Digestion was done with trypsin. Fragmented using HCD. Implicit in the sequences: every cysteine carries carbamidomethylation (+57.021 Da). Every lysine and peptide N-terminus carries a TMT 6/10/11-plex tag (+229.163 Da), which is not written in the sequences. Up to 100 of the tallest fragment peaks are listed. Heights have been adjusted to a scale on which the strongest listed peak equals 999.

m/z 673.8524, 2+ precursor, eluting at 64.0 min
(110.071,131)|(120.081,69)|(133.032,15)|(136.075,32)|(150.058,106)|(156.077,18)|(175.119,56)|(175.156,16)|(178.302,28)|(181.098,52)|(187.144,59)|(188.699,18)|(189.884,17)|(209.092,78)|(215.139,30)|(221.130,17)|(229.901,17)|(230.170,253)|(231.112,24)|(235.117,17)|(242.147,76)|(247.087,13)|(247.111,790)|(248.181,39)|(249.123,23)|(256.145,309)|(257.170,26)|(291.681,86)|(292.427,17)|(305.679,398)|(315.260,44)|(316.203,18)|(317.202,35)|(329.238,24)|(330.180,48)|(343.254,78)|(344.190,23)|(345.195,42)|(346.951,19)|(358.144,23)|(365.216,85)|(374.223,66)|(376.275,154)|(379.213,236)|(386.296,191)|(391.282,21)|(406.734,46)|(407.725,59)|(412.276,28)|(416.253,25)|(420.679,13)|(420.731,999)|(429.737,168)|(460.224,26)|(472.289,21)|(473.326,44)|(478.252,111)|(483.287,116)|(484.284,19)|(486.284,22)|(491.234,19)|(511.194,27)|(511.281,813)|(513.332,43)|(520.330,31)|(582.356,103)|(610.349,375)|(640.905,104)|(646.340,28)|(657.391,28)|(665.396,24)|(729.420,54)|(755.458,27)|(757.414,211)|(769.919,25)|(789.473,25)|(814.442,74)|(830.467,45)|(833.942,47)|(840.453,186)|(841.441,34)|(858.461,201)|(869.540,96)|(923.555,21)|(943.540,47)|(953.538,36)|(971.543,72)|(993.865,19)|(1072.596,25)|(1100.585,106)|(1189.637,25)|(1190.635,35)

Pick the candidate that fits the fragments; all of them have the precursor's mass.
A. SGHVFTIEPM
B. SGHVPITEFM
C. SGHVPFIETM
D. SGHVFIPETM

Candidate A: SGHVFTIEPM. Matched b and y ions stand at 13 for A, 5 for B, 6 for C and 8 for D.

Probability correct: 0.99
What each peak is:
110.07: imm. H
120.08: imm. F
150.06: y1
187.14: TI-CO internal
215.14: TI internal
221.13: FT-CO internal
230.17: intact tag
231.11: FT-H2O internal
247.11: y2
249.12: FT internal
317.20: b1
358.14: y3-H2O
374.22: b2
379.21: b5++
420.73: b6-H2O++
429.74: b6++
483.29: a3
486.28: b7++
511.28: b3
582.36: a4
610.35: b4
729.42: a5
757.41: b5
830.47: a6
840.45: b6-H2O
858.46: b6
953.54: b7-H2O
971.54: b7
1072.60: a8
1100.59: b8